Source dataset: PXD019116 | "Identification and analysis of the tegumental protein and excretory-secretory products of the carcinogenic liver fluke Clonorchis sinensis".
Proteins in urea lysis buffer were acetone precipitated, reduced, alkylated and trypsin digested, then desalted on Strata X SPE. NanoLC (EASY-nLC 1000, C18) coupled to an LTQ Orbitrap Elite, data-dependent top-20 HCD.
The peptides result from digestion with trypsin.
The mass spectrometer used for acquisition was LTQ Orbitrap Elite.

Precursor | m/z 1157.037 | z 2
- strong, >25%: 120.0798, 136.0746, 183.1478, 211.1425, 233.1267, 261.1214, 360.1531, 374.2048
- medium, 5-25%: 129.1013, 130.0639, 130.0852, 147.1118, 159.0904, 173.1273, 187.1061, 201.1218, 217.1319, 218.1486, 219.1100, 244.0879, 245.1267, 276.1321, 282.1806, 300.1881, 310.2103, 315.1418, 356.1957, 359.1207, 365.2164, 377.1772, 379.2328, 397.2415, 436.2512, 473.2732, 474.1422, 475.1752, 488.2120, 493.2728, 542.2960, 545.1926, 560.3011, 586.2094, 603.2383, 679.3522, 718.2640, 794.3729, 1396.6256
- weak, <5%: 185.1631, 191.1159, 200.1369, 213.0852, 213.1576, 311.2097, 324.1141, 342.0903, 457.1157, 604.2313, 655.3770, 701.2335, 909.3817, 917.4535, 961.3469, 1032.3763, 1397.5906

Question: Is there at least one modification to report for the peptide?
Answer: None.

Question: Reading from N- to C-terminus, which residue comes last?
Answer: Lysine (K)

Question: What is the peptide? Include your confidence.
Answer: {"YPIVSIEDPFDQDDWGAFAK": "very high, 99%"}

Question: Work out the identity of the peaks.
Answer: 147.1118 y1 | 218.1486 y2 | 365.2164 y3 | 436.2512 y4 | 493.2728 y5 | 679.3522 y6 | 794.3729 y7 | 261.1214 b2 | 374.2048 b3 | 473.2732 b4 | 560.3011 b5 | 917.4535 b8 | 129.1013 y1-H2O | 130.0852 y1-NH3 | 200.1369 y2-H2O | 201.1218 y2-NH3 | 356.1957 b3-H2O | 542.2960 b5-H2O | 655.3770 b6-H2O | 233.1267 a2 | 183.1478 int(PI-CO) | 185.1631 int(IV-CO) | 187.1061 int(VS) | 191.1159 int(AF-CO) | 211.1425 int(PI) | 213.0852 int(DP) | 213.1576 int(IV) | 217.1319 int(PF-CO) | 219.1100 int(AF) | 245.1267 int(PF) | 276.1321 int(GAF) | 282.1806 int(IVS-H2O) | 300.1881 int(IVS) | 310.2103 int(PIV) | 315.1418 int(WGA) | 360.1531 int(DPF) | 397.2415 int(PIVS) | 474.1422 int(DQDD) | 475.1752 int(DPFD) | 488.2120 int(PFDQ) | 545.1926 int(QDDW) | 603.2383 int(PFDQD) | 718.2640 int(PFDQDD) | 120.0798 F immonium | 136.0746 Y immonium | 159.0904 W immonium

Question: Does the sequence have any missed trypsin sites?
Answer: Zero.

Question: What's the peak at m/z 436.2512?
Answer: Peak m/z 436.2512 -> y4: the last 4 residues (AFAK), charge 1+.

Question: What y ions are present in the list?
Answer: y1, y2, y3, y4, y5, y6 and y7.